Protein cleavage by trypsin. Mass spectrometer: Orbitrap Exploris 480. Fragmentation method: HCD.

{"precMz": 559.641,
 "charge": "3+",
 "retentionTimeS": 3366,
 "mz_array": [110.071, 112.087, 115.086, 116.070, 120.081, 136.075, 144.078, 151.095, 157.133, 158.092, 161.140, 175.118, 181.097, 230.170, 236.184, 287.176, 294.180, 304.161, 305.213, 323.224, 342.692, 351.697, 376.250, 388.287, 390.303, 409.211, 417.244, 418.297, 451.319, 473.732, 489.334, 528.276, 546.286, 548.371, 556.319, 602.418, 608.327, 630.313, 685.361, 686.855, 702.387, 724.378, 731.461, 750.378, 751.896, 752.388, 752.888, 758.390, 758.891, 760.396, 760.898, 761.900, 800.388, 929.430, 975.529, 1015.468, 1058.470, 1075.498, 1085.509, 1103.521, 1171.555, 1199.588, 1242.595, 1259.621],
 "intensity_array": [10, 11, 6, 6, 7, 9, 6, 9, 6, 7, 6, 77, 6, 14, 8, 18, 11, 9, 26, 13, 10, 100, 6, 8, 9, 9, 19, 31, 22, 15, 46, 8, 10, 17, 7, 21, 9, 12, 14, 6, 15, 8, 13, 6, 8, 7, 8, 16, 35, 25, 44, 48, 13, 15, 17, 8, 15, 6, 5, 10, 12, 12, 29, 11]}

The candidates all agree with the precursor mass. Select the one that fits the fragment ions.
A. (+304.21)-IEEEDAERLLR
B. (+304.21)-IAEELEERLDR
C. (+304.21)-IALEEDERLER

Choice C, (+304.21)-IALEEDERLER.

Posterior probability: 99%
What each peak is:
- 175.12: y(1)
- 304.16: y(2)
- 417.24: y(3)
- 287.18: y(4)^2
- 702.39: y(5)
- 351.70: y(5)^2
- 409.21: y(6)^2
- 473.73: y(7)^2
- 1075.50: y(8)
- 1259.62: y(10)
- 630.31: y(10)^2
- 418.30: b(1)
- 489.33: b(2)
- 602.42: b(3)
- 731.46: b(4)
- 975.53: b(6)
- 751.90: b(10)^2
- 158.09: y(1)-NH3
- 556.32: y(4)-NH3
- 685.36: y(5)-NH3
- 342.69: y(5)-H2O^2
- 800.39: y(6)-NH3
- 929.43: y(7)-NH3
- 1058.47: y(8)-NH3
- 1171.56: y(9)-NH3
- 1242.60: y(10)-NH3
- 390.30: a(1)
- 528.28: int. ERLE
- 112.09: R-NH3 immonium
- 305.21: intact tag